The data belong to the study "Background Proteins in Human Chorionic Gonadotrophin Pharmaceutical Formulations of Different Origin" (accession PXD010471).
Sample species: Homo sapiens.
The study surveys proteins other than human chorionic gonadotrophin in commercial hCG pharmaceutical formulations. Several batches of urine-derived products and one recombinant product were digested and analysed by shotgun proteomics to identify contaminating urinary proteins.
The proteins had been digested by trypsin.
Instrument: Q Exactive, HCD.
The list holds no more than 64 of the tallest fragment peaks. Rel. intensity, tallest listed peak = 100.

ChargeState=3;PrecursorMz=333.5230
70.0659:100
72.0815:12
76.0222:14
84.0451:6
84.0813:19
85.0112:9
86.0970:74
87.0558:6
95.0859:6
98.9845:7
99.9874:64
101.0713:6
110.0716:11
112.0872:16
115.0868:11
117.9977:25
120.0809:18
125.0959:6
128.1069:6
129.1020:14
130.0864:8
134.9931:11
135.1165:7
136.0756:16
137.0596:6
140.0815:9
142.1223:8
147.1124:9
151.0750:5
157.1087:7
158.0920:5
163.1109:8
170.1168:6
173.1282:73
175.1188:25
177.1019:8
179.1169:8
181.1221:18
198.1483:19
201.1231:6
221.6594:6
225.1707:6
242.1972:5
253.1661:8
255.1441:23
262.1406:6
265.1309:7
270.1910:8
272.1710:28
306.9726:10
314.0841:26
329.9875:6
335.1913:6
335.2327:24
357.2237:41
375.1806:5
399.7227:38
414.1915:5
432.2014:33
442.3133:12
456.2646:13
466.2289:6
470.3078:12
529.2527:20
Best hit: SRLPLGPCR (prob. 0.55); else SRLLPGPCR (prob. 0.20)
The peaks leave doubt about the order of one residue pair.
Marked peaks for the leading candidate:
y1 175.1188
y3 375.1806
y4 432.2014
y8++ 456.2646
b3 357.2237
b3++ 179.1169
y1-H2O 157.1087
y1-NH3 158.0920
y4-H2O 414.1915
imm(P) 70.0659
imm(L/I) 86.0970
imm(R-NH3) 112.0872